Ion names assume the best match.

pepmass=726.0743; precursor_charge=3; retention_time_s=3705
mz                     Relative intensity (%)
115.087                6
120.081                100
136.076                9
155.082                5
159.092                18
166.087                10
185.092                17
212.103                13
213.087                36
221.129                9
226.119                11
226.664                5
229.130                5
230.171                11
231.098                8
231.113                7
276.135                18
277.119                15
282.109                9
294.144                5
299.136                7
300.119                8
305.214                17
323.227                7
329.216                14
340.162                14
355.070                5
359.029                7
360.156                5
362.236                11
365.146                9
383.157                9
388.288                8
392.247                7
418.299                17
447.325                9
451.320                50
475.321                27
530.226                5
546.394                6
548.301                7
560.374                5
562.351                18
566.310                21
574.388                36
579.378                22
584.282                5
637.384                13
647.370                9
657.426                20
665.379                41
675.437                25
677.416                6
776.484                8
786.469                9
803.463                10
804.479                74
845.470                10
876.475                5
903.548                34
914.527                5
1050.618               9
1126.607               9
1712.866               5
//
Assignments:
451.320	y1+
579.378	y2+
914.527	y5+
1126.607	y7+
362.236	b1+
475.321	b2+
574.388	b3+
675.437	b4+
804.479	b5+
903.548	b6+
1050.618	b7+
562.351	y2-NH3+
657.426	b4-H2O+
786.469	b5-H2O+
447.325	a2+
546.394	a3+
776.484	a5+
185.092	int PD-CO
213.087	int PD
231.098	int TE
276.135	int FQ
282.109	int PDS-H2O
300.119	int PDS
360.156	int FPD
120.081	imm F
305.214	intact tag
Rank 1: (tmtpro)-GLVTEVFPDSTFQK(tmtpro)
Reliability: very strong, 99%
Mods: a TMTpro tag on the N-terminus and a TMTpro tag on K14
Elemental formula: C88[13C]14H160N18[15N]4O29
Theoretical neutral mass: 2175.2073 Da
Error: -2.8 ppm
Share of listed intensity explained: 61%
Backbone bonds with an ion: 10 of 13
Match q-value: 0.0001
Organism: Homo sapiens
Precursor neutral mass: 2175.201 Da
Cleavage: one end was not made by the enzyme
Residues the ladder does not order: P8-D9, S10-F12

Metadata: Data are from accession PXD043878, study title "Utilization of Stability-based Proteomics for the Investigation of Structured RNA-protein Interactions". Species of origin: Homo sapiens. Conditions of this sample: strain: LNCaP; material: nuclear lysate. The proteins were cleaved with trypsin. Fragmentation by HCD; spectra measured on Orbitrap Exploris 480.